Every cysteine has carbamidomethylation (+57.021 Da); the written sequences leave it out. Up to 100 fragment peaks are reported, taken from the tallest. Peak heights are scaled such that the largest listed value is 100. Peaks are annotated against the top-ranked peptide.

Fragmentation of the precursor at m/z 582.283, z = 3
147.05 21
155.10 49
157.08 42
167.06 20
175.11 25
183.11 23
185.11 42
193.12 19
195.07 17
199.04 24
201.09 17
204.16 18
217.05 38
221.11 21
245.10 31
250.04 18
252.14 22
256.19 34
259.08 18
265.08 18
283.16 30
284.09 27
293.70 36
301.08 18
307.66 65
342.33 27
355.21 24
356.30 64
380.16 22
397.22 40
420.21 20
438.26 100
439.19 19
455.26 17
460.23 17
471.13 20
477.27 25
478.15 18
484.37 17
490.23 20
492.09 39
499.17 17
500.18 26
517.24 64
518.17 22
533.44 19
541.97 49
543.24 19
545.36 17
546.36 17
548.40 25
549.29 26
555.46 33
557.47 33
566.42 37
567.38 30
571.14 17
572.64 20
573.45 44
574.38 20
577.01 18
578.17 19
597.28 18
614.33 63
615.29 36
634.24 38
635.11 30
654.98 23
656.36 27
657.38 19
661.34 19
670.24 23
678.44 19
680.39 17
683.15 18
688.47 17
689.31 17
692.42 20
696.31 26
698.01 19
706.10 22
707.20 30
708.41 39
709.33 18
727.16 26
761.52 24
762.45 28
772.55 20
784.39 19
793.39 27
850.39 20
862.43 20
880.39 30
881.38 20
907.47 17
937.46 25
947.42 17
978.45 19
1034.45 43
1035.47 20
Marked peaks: 155.10 = y1 or b2; 259.08 = b5^2; 265.08 = b3-H2O; 283.16 = b3; 307.66 = b6^2; 356.30 = b7^2; 397.22 = y7^2; 420.21 = b4; 438.26 = y4; 439.19 = y4 iso1; 500.18 = b5-NH3; 517.24 = b5; 518.17 = b5 iso1; 549.29 = y5-H2O; 566.42 = y11^2; 597.28 = b6-NH3; 614.33 = b6; 696.31 = y6; 793.39 = y7; 850.39 = y8; 937.46 = y9; 1034.45 = y10; 1035.47 = y10 iso1
What it could be:
* GPQHPPPPSGPEEPGEK(+8) | 0.99
Modified residues: a heavy SILAC label on K17 | Theoretical neutral mass: 1743.8308 Da | Explained intensity: 31% | Cleavages seen: 10 of 16 | Protein match: Protein diaphanous homolog 3 (DIAPH3, Q9NSV4) | Taxon: Homo sapiens

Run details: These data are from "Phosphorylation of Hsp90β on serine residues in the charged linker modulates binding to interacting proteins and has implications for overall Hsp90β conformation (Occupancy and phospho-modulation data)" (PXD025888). Sample species: Homo sapiens. Spectrometer: Orbitrap Fusion. Fragment masses are of low resolution, good to about 0.5 m/z.